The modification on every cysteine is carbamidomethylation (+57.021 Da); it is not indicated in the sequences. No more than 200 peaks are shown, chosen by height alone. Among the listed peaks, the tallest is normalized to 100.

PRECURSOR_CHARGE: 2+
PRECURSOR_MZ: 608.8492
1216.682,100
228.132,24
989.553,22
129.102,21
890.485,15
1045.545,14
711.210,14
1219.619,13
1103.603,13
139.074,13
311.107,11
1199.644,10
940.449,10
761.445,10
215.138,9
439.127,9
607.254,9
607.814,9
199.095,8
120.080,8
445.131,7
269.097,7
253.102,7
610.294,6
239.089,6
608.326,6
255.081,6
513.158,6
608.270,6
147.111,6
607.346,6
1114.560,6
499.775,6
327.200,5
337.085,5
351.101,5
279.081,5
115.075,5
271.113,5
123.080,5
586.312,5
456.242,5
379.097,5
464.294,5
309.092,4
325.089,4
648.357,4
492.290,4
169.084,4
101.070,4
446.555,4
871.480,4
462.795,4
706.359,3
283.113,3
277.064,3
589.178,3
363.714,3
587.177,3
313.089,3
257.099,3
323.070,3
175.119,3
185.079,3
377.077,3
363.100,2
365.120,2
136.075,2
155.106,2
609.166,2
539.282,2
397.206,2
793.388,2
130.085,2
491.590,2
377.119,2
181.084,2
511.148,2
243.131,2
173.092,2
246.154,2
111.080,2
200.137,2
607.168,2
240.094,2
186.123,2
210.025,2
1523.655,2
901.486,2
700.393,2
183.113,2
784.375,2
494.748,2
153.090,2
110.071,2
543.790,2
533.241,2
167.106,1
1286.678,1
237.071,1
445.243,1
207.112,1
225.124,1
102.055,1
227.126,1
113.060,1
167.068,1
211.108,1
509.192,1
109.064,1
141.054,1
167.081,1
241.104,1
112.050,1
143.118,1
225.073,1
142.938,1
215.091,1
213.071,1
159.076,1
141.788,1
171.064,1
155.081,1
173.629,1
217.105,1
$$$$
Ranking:
#1 INVELSTKGQK, 99%
Modifications: none
Theoretical neutral mass: 1215.6823 Da
Precursor error: +1.3 ppm
Explained intensity: 37%
Cleavages seen: 6 of 10
Measured neutral mass: 1215.684 Da
Order taken from the database: S6-Q10
What each peak is: 1216.682 precursor | 228.132 b2 | 989.553 y9 | 129.102 y1-H2O | 890.485 y8 | 1103.603 y10 | 761.445 y7 | 147.111 y1 | 327.200 b3 | 456.242 b4 | 648.357 y6 | 101.070 imm Q | 130.085 y1-NH3 | 200.137 a2 | 543.790 y10-NH3++ | 102.055 imm E | 211.108 b2-NH3

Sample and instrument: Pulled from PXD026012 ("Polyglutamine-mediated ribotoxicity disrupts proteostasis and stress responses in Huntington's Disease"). Species listed for the study: Homo sapiens and Mus musculus. Recorded for this sample: method: HCD, Orbitrap MS/MS peak list (MaxQuant). Cleavage enzyme: trypsin. The software merged each recognised isotope cluster into one peak at charge 1.